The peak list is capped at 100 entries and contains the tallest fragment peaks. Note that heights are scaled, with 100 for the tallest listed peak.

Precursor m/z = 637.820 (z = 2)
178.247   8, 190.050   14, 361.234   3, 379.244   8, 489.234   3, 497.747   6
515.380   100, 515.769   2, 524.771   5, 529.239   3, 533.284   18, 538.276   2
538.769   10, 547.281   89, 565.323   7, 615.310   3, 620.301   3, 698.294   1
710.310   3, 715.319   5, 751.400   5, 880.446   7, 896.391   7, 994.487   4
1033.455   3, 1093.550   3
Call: KIHWWENVY
How sure: 99%
Modified residues: none; Molecular formula: C63H83N15O14; Monoisotopic mass: 1273.6244 Da; Intensity explained: 51%; Backbone bonds with an ion: 7 of 8; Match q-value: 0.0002; Measured neutral mass: 1273.625 Da
Peak identities: b8++ = 547.281; b8-NH3++ = 538.769; b3 = 379.244; b6 = 880.446; b4 = 565.323; y6 = 896.391; b7++ = 497.747; b5 = 751.400; b7 = 994.487; y5 = 710.310; b8 = 1093.550; b7-NH3++ = 489.234; b3-H2O = 361.234; int(WENV) = 529.239; y7 = 1033.455; b8-H2O++ = 538.276

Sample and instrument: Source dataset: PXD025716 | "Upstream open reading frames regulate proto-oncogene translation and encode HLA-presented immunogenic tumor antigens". Derived from Homo sapiens. Sample details: material: CD34-enriched hematopoietic progenitor cells from mobilized blood; clinical group: benign (no hematological malignancy); extract: HLA class I peptides (W6/32 immunoaffinity); method: nano-LC-MS/MS, Orbitrap Fusion Lumos, CID, positive. The spectra come from peptides that were not subjected to protease digestion. The peptide ions were fragmented by CID.